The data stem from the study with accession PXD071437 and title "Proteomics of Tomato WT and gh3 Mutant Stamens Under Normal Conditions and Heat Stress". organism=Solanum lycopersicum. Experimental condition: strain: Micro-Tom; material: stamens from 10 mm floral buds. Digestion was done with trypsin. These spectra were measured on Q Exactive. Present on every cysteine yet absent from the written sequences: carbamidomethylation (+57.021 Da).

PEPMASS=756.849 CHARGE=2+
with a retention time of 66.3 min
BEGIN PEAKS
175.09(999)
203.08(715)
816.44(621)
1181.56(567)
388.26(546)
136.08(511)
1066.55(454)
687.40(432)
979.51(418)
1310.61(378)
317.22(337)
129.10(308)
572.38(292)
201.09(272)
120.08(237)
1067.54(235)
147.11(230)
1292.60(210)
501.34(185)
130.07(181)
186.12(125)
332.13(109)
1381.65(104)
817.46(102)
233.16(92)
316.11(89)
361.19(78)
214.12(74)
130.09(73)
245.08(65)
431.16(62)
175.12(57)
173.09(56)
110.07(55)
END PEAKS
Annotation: y1 at 147.11 | y3 at 317.22 | y4 at 388.26 | y5 at 501.34 | y6 at 572.38 | y7 at 687.40 | y8 at 816.44 | y9 at 979.51 | y10 at 1066.55 | y11 at 1181.56 | y12 at 1310.61 | y13 at 1381.65 | b2 at 203.08 | b3 at 332.13 | y1-H2O at 129.10 | y1-NH3 at 130.09 | y12-H2O at 1292.60 | a2 at 175.09 | int. AE-CO at 173.09 | int. AE at 201.09 | int. ED at 245.08 | int. AED at 316.11 | imm Y at 136.08
Matches:
1. MAEDSYEDAIAGLK [confident]
Monoisotopic mass: 1511.6814 Da
Cleavages seen: 12 of 13
Source protein: Carbonic anhydrase (ca1, Q5NE21)
Protein positions: 13-26
Observed mass: 1511.683 Da
Stretches of unproven order: G12-L13